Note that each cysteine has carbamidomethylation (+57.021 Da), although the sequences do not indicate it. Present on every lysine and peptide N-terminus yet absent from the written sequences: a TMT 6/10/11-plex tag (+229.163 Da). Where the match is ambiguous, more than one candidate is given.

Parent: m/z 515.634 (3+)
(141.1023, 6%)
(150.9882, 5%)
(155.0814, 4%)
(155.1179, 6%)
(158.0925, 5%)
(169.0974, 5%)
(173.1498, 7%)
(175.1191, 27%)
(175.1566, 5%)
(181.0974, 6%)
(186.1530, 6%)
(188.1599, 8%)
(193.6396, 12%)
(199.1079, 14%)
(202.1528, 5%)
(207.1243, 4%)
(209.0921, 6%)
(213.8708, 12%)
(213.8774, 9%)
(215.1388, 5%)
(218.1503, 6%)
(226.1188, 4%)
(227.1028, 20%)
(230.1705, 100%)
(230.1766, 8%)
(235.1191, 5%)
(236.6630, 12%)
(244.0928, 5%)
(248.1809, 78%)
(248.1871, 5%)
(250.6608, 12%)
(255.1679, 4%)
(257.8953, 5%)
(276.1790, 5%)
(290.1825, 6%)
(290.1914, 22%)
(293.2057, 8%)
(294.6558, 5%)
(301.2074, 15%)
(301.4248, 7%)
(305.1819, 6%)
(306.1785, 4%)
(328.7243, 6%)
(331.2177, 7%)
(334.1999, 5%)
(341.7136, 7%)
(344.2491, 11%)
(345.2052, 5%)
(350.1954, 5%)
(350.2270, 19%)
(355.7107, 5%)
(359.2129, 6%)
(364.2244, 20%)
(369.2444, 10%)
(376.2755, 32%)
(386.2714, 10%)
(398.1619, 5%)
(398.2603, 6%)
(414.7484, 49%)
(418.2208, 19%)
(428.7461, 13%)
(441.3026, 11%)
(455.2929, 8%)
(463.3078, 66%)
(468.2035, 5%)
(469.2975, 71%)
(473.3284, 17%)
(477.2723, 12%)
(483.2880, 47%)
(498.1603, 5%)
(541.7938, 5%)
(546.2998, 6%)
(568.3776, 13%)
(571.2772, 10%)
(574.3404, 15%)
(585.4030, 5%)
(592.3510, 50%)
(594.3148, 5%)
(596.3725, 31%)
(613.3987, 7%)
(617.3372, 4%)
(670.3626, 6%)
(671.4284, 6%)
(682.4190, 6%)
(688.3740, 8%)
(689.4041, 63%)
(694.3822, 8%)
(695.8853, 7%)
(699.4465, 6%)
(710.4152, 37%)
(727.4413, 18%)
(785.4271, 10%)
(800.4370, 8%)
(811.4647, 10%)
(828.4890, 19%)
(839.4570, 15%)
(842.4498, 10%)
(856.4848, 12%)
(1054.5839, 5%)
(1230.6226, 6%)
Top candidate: RNLNEPESK (confident, 99%)
Mods: only the fixed ones
Protein: Serine/threonine-protein kinase MARK2 (Mark2, Q05512)
Protein positions: 642-650
Organism: Mus musculus
Assigned peaks: 193.6396 is b1^2, 230.1705 is intact tag, 250.6608 is b2^2, 345.2052 is y4^2, 355.7107 is b4-17^2, 364.2244 is b4^2, 376.2755 is y1, 386.2714 is b1, 428.7461 is b5^2, 463.3078 is y2, 477.2723 is b6^2, 483.2880 is b2-17, 541.7938 is b7^2, 574.3404 is y3-18, 585.4030 is a3, 592.3510 is y3, 596.3725 is b3-17, 613.3987 is b3, 689.4041 is y4, 699.4465 is a4, 710.4152 is b4-17, 727.4413 is b4, 800.4370 is y5-18, 828.4890 is a5, 839.4570 is b5-17, 856.4848 is b5

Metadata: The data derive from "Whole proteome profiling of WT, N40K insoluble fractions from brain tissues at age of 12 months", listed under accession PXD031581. Source species: Mus musculus. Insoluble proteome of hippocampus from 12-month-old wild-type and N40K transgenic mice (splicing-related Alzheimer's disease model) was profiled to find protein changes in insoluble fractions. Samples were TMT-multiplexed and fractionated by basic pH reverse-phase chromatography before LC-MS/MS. Experimental condition: run type: fraction series; material: hippocampus; time: 12 months of age; extract: RIPA-insoluble fraction (8 M urea, 2% SDS); tmt mix: wild type and N40K transgenic; fraction: 34. The peptides result from digestion with trypsin. Mass spectrometer Q Exactive HF, fragmentation HCD.